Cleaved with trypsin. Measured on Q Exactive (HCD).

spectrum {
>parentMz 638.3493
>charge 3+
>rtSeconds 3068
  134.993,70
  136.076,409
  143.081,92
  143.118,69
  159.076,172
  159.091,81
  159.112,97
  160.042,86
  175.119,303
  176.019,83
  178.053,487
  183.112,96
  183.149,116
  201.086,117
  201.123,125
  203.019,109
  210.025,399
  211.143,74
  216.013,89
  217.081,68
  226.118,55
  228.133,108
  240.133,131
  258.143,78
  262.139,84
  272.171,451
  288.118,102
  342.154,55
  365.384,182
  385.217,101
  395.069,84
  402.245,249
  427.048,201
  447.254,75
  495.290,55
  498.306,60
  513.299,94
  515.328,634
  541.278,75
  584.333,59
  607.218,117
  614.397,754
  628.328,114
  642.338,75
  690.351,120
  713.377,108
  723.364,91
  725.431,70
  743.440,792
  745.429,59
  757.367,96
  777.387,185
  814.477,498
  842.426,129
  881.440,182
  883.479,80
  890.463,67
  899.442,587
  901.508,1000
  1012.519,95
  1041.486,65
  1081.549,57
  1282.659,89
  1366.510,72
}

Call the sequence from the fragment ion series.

Converting the precursor at m/z 638.3493 (3+) to neutral mass gives 1912.026 Da.

We read the y series from the C-terminus, starting from water plus a proton (19.018):
y1 175.119: +156.101 = R
y3 402.245: +227.126 = perhaps A + R, or L/I + N, or Q + V (order unknown)
y4 515.328: +113.083 = L/I
y5 614.397: +99.069 = V
y6 743.440: +129.043 = E
y7 814.477: +71.037 = A
y8 901.508: +87.031 = S
Difference between MH+ and the last y ion: 1011.53 = an unresolved gap

b series (read from the N-terminus; start 1.007, a proton):
b2 143.081: +142.074 = perhaps A + A
b? 513.299: +370.218 = an unresolved gap
b? 584.333: +71.034 = A
b? 713.377: +129.044 = E
b? 842.426: +129.049 = E
b? 899.442: +57.016 = G
b? 1012.519: +113.077 = L/I

The steps fix {142.074}{370.218}AEEGLSAEVL{227.126}R, where a mass stands for residues that they leave open. L = Leu or Ile.

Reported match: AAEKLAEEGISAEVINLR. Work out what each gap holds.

142.074 Da is AA, whose residues add up to 142.074.
370.218 Da is EKL, whose residues add up to 370.222.
227.126 Da is NL, whose residues add up to 227.127.
The peptide's calculated mass is 1912.027 Da.

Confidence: almost certain, 99%
Marked peaks: 175.119 y_1+ | 402.245 y_3+ | 515.328 y_4+ | 614.397 y_5+ | 743.440 y_6+ | 814.477 y_7+ | 901.508 y_8+ | 143.081 b_2+ | 513.299 b_5+ | 584.333 b_6+ | 713.377 b_7+ | 842.426 b_8+ | 899.442 b_9+ | 1012.519 b_10+ | 385.217 y_3-NH3+ | 498.306 y_4-NH3+ | 725.431 y_6-H2O+ | 495.290 b_5-H2O+ | 881.440 b_9-H2O+ | 1081.549 b_11-H2O+ | 541.278 b_11-H2O++ | 159.076 internal SA | 183.112 internal IS-H2O | 201.086 internal AE | 201.123 internal IS | 228.133 internal IN | 240.133 internal EK-H2O | 258.143 internal EK | 288.118 internal SAE